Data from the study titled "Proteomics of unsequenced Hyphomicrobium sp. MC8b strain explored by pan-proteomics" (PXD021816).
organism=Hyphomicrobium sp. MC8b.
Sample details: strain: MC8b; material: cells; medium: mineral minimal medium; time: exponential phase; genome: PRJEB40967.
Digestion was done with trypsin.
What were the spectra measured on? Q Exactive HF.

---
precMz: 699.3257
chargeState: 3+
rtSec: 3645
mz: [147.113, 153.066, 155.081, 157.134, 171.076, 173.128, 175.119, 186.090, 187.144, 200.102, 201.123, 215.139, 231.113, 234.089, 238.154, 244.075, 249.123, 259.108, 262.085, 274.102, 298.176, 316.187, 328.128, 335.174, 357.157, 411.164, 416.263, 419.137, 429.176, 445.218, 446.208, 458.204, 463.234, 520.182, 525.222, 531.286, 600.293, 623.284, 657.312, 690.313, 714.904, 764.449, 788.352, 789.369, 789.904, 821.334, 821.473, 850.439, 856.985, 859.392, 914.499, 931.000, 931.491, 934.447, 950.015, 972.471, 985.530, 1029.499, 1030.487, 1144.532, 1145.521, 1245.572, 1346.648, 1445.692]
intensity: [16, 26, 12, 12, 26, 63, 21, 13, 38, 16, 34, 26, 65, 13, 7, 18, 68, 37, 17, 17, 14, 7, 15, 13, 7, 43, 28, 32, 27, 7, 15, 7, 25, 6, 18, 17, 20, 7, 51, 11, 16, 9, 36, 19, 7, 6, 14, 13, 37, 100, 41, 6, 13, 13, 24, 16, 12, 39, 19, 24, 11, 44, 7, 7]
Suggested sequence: EFC(cam)TITVTDGIAMGHQGMK, 99%
PTMs: carbamidomethylation on C3; Elemental formula: C88H142N24O29S3; Theoretical neutral mass: 2094.9537 Da; Mass error: +0.8 ppm; Explained intensity: 42%; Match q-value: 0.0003
Annotated peaks: 147.113 y1, 249.123 a2, 259.108 b2-H2O, 274.102 internal-TDG, 298.176 internal-TIT-H2O, 316.187 internal-TIT, 335.174 y3, 419.137 b3-H2O, 446.208 y4-NH3, 463.234 y4, 520.182 b4-H2O, 600.293 y5, 623.284 y12²⁺, 657.312 y6, 788.352 y7, 859.392 y8, 934.447 b8-H2O, 972.471 y9, 1029.499 y10, 1144.532 y11, 1245.572 y12, 1445.692 y14